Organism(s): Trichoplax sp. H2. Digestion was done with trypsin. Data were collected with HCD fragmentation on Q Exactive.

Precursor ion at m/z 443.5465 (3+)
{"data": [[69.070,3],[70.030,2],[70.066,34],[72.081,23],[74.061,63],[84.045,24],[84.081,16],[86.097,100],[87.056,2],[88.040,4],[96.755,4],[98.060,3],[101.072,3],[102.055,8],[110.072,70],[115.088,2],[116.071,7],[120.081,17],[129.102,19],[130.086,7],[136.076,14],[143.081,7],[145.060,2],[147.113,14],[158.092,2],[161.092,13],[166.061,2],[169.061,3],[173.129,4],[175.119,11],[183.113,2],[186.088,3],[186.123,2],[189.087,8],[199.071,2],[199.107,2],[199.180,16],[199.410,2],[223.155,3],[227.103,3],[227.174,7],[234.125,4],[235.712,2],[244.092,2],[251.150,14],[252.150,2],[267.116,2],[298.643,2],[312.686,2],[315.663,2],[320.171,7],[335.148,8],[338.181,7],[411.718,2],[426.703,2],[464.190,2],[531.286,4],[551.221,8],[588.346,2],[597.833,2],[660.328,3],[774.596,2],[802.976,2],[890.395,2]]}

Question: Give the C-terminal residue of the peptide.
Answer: Arginine (R).

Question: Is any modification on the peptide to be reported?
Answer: Yes, list carbamidomethylation on C10.

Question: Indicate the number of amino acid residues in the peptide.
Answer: Length: 11 residues.

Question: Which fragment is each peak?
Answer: 175.119 -> y1, 335.148 -> y2, 464.190 -> y3, 551.221 -> y4, 890.395 -> y7, 189.087 -> b2, 158.092 -> y1-NH3, 74.061 -> a1, 161.092 -> a2, 199.107 -> int(PE-CO), 223.155 -> int(LH-CO), 227.103 -> int(PE), 251.150 -> int(LH), 320.171 -> int(SLH-H2O), 338.181 -> int(SLH), 70.066 -> Imm-P, 84.045 -> Imm-E-H2O, 86.097 -> Imm-L/I, 102.055 -> Imm-E, 110.072 -> Imm-H

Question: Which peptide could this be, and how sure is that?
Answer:
1. TSLHPEISEC[Carbamidomethyl]R (fairly high, 95%)